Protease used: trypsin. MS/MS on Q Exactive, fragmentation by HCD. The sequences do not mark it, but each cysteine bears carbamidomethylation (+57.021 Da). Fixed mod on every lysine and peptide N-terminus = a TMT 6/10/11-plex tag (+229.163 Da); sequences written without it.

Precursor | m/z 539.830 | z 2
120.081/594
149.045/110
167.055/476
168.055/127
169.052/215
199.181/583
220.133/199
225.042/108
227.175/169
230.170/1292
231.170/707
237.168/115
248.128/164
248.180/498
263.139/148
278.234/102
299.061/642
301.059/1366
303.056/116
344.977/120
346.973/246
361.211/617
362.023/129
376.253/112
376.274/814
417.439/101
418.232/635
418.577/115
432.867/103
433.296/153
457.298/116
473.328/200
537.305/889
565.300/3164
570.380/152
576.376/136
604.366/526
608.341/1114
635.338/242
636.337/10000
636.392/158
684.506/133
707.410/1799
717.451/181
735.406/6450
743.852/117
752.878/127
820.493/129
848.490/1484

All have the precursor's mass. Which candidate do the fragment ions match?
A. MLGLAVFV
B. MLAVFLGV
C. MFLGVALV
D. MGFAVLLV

Answer: D

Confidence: 98%
Ions assigned:
- 120.081: immonium F
- 199.181: int. LL-CO
- 227.175: int. LL
- 230.170: intact tag
- 231.170: y2
- 361.211: b1
- 418.232: b2
- 537.305: a3
- 565.300: b3
- 608.341: a4
- 636.337: b4
- 707.410: a5
- 735.406: b5
- 820.493: a6
- 848.490: b6